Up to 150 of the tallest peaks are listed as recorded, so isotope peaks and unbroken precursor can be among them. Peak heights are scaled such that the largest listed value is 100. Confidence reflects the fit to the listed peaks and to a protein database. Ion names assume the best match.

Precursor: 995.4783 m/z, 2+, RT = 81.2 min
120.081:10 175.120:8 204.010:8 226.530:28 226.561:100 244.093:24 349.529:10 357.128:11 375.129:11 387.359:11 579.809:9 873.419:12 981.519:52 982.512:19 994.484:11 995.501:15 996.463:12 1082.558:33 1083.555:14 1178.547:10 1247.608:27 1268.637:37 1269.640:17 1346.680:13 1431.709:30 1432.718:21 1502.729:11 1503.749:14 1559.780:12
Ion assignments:
ion	m/z
y1	175.12
b2	244.09
b3-H2O	357.13
b3	375.13
y9	981.52
y10	1082.56
y10 M+1	1083.56
y11	1268.64
y11 M+1	1269.64
y12	1431.71
y12 M+1	1432.72
y13	1502.73
Suggested sequence: ENMLAYWTPEVANQPAR
Probability: 99%
Modifications: none | Bonds covered: 8 of 16 | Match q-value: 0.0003 | Precursor neutral mass: 1988.942 Da

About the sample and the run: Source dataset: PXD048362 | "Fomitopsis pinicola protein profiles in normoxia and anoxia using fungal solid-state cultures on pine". The sample comes from Fomitopsis pinicola. Digest: trypsin. The instrument used was Orbitrap Exploris 480.